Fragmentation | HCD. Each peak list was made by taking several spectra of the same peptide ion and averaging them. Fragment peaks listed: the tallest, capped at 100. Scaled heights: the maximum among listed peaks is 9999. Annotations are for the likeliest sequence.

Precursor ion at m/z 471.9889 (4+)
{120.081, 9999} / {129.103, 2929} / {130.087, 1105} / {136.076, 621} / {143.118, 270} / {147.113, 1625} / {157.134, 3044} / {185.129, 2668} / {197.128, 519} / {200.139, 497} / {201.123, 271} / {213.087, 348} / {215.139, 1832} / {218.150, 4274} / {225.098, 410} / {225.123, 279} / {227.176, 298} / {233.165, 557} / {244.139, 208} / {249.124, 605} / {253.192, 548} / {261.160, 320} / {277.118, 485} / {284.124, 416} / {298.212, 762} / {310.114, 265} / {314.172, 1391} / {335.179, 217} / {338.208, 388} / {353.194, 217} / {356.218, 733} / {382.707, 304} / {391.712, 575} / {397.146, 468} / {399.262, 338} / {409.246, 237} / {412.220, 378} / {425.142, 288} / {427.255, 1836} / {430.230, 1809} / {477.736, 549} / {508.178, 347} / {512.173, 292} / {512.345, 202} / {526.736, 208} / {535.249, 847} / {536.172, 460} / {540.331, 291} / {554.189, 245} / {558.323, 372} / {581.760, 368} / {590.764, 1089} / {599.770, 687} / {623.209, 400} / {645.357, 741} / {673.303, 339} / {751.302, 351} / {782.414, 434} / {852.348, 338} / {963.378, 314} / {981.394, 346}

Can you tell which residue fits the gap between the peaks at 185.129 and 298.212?
The difference is 113.083, which corresponds to leucine or isoleucine (L/I), residue mass 113.084.

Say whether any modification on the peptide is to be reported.
None to report.

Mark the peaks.
120.081 -> immonium F; 218.150 -> y2+; 157.134 -> a2+; 129.103 -> y1-H2O+; 185.129 -> b2+; 427.255 -> b4+; 430.230 -> y4+; 147.113 -> y1+; 314.172 -> internal AIE; 130.087 -> y1-NH3+; 590.764 -> y11-H2O++; 535.249 -> y10++; 298.212 -> b3+; 645.357 -> y6+; 356.218 -> internal IEL; 599.770 -> y11++; 249.124 -> internal FE-CO; 391.712 -> y7++; 233.165 -> internal LF-CO; 477.736 -> y9++; 200.139 -> y2-H2O+; 277.118 -> internal FE; 397.146 -> internal GDHS; 782.414 -> y7+; 284.124 -> internal PDA; 225.098 -> internal HS; 338.208 -> internal IEL-H2O; 412.220 -> y4-H2O+; 558.323 -> y5+; 213.087 -> internal PD; 673.303 -> y12++; 399.262 -> a4+; 261.160 -> internal LF; 382.707 -> y7-H2O++; 425.142 -> internal DGDH; 201.123 -> y2-NH3+; 310.114 -> internal GDH; 409.246 -> b4-H2O+; 335.179 -> internal HSK-H2O; 353.194 -> internal HSK; 526.736 -> y10-NH3++

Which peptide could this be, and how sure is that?
- IAIELFEDGDHSKPDAK (99%)

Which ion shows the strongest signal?
m/z 120.081 = immonium F; the immonium ion of phenylalanine.

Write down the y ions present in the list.
y1, y2, y4, y5, y6, y7, y9, y10, y11 and y12.

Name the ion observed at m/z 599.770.
You are looking at y11++ at m/z 599.770, which corresponds to the last 11 residues (EDGDHSKPDAK), charge 2+.